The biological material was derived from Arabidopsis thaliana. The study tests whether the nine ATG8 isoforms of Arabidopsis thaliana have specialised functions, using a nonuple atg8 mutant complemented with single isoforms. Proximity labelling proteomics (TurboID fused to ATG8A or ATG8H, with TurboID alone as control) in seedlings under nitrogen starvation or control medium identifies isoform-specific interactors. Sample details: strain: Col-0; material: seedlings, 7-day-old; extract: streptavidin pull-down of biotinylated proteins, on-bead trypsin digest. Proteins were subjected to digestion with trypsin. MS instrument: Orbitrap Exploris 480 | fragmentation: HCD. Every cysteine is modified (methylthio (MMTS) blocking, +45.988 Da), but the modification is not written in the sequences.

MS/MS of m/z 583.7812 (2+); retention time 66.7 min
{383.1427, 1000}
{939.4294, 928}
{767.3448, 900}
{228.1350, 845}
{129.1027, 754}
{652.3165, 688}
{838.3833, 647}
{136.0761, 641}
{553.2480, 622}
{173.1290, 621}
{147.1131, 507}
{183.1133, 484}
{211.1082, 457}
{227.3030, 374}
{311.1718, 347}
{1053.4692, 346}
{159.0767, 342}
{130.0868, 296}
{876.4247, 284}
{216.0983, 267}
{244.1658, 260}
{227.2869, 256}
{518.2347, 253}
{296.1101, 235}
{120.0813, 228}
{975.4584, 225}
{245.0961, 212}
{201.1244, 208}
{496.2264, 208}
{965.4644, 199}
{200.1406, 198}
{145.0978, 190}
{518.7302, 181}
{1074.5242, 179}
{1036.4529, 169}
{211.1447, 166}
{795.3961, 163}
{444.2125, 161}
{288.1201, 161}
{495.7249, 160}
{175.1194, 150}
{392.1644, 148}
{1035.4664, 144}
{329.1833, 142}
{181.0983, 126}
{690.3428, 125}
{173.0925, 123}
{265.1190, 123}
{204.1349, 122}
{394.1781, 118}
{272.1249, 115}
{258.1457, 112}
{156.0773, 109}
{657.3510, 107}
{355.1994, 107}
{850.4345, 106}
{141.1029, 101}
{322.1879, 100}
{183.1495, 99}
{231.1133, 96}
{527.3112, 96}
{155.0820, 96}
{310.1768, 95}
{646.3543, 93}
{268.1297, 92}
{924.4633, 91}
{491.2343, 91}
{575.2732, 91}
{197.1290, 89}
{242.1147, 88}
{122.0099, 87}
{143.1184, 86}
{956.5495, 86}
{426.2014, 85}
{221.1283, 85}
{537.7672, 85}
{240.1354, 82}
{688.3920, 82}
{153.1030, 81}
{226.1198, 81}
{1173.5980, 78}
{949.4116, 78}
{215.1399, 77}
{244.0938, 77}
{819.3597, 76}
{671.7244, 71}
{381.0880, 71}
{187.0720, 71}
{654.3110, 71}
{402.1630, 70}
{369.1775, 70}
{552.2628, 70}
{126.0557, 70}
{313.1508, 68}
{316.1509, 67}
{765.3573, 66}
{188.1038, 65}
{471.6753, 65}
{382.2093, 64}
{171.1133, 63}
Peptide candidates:
  LNTADVGISCK | 0.99
Modified residues: only the fixed ones | Explained intensity: 63% | Backbone bonds with an ion: 10 of 10 | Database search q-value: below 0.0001
Peak labels: [(383.1427, "y3"), (939.4294, "y9"), (767.3448, "y7"), (228.1350, "b2"), (129.1027, "y1-18"), (652.3165, "y6"), (838.3833, "y8"), (553.2480, "y5"), (173.1290, "int(IS-28)"), (147.1131, "y1"), (183.1133, "int(IS-18)"), (211.1082, "b2-17"), (311.1718, "b3-18"), (1053.4692, "y10"), (159.0767, "int(AD-28)"), (130.0868, "y1-17"), (216.0983, "int(NT)"), (518.2347, "y10-18(2+)"), (296.1101, "y2"), (201.1244, "int(IS)"), (496.2264, "y4"), (200.1406, "a2"), (145.0978, "int(TA-28)"), (518.7302, "y10-17(2+)"), (1036.4529, "y10-17"), (288.1201, "int(TAD)"), (1035.4664, "y10-18"), (329.1833, "b3"), (173.0925, "int(TA)"), (272.1249, "int(DVG)"), (258.1457, "int(GIS)"), (155.0820, "int(TA-18)"), (575.2732, "prec-17(2+)"), (143.1184, "int(GI-28)"), (240.1354, "int(GIS-18)"), (187.0720, "int(AD)"), (654.3110, "b7-17"), (402.1630, "int(NTAD)"), (188.1038, "int(NT-28)"), (382.2093, "b4-18"), (171.1133, "int(GI)")]